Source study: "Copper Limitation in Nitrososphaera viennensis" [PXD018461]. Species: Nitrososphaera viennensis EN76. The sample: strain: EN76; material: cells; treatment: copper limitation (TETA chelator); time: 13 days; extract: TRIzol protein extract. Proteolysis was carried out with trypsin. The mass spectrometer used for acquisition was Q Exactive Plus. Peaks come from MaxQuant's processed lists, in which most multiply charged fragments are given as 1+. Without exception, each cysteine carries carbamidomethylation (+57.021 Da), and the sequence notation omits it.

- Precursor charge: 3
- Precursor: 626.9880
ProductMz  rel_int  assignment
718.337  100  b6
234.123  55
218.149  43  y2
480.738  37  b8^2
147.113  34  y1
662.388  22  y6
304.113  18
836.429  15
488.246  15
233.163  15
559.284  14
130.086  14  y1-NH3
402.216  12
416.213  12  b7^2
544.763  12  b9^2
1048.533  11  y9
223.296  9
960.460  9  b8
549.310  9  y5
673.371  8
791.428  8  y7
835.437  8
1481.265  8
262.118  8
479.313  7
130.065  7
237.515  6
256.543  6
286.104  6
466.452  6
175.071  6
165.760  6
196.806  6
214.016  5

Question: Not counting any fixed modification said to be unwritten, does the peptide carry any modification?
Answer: No, there is none to report.

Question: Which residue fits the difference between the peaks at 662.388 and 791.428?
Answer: Delta = 129.040; match: glutamate (E) (residue mass 129.043).

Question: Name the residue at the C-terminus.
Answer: Lysine (K).

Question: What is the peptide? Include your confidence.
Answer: HRHTGEIEQELSMIAK (99%)